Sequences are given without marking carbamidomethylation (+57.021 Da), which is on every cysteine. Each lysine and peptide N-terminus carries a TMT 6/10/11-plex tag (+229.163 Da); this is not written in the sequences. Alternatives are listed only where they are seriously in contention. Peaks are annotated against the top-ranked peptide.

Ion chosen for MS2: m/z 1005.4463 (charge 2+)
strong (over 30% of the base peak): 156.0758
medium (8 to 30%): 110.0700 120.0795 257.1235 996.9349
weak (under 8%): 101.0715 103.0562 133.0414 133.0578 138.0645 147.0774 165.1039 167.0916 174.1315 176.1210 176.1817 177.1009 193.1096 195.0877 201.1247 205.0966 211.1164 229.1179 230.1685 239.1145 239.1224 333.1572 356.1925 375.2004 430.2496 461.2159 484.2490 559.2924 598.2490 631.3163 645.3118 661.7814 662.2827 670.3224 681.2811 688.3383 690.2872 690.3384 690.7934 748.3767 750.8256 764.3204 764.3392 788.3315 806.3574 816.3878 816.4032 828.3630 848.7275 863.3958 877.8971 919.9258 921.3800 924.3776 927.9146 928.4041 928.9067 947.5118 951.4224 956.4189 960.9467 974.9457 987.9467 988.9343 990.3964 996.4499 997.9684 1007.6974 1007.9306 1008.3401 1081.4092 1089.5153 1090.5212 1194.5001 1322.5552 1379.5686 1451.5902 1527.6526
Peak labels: 101.0715: immonium Q; 110.0700: immonium H; 120.0795: immonium F; 133.0414: immonium C(cam); 138.0645: y1-18; 156.0758: y1; 177.1009: internal GF-28; 201.1247: internal VT; 205.0966: internal GF; 230.1685: whole tag; 239.1145: y2-18; 257.1235: y2; 333.1572: internal QGF; 356.1925: y3; 375.2004: internal FQV; 430.2496: b2; 461.2159: internal QGFQ; 484.2490: y4; 559.2924: b3; 631.3163: y5; 670.3224: y6-18; 688.3383: y6; 788.3315: b5-18; 806.3574: b5; 816.4032: y7; 921.3800: b6; 996.4499: precursor-18(2+); 996.9349: precursor-17(2+); 1081.4092: b7; 1089.5153: y9; 1090.5212: y9 M+1; 1194.5001: b8; 1322.5552: b9; 1379.5686: b10; 1451.5902: y12
Best candidate: EAESCDCLQGFQVTH - firm, 99%
Mods: only the fixed ones; Formula: C80[13C]4H129N22[15N]O30S2; Calculated mass: 2008.8822 Da; Mass error: -2.0 ppm; Bond coverage: 12 of 14; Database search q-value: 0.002; Peptide ends: one end was not made by the enzyme

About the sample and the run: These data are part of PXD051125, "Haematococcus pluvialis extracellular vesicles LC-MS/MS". Enzyme used for proteolysis: trypsin.